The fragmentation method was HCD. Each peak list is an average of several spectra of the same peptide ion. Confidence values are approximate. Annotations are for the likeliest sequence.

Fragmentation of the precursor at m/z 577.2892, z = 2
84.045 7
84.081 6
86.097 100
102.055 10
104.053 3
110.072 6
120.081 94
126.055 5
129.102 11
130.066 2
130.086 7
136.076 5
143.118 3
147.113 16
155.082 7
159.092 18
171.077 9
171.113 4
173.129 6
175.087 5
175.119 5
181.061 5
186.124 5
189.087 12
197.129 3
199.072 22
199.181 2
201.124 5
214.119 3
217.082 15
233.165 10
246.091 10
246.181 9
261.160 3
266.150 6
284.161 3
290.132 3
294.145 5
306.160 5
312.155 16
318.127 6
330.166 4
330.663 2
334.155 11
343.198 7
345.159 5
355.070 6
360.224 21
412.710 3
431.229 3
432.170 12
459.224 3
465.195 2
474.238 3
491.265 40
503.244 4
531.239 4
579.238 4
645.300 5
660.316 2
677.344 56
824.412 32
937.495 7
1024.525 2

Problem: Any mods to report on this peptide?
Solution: No modification to report.

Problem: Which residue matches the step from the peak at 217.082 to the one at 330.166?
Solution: The peaks are 113.084 apart, matching leucine or isoleucine (L/I) with residue mass 113.084.

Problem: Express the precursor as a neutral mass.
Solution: 1152.564 Da, i.e. (m/z − 1.00728) × 2.

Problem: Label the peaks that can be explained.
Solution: 147.113: y1 +K; 246.181: y2 +V; 360.224: y3 +N; 491.265: y4 +M; 677.344: y5 +W; 824.412: y6 +F; 412.710: y6^2; 937.495: y7 +L; 1024.525: y8 +S; 217.082: b2 +ES; 330.166: b3 +L; 129.102: y1-H2O; 130.086: y1-NH3; 343.198: y3-NH3; 474.238: y4-NH3; 660.316: y5-NH3; 330.663: y5-NH3^2; 199.072: b2-H2O; 312.155: b3-H2O; 459.224: b4-H2O; 645.300: b5-H2O; 102.055: a1; 189.087: a2; 173.129: int SL-CO; 186.124: int NV-CO; 201.124: int SL; 214.119: int NV; 233.165: int LF-CO; 246.091: int MN; 261.160: int LF; 290.132: int WM-CO; 306.160: int FW-CO; 318.127: int WM; 334.155: int FW; 345.159: int MNV; 432.170: int WMN; 465.195: int FWM; 531.239: int WMNV; 579.238: int FWMN; 84.045: imm. E-H2O; 84.081: imm. K-NH3; 86.097: imm. L/I; 104.053: imm. M; 120.081: imm. F; 159.092: imm. W

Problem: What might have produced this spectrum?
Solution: ESLFWMNVK
Confidence: 99%

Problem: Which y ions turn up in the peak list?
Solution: y1, y2, y3, y4, y5, y6, y7 and y8.

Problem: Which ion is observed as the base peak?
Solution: That's imm. L/I at m/z 86.097, in other words the immonium ion of leucine or isoleucine.

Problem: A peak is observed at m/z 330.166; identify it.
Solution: m/z 330.166: b3, the first 3 residues (ESL), charge 1+.

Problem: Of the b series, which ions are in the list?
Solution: b2 and b3.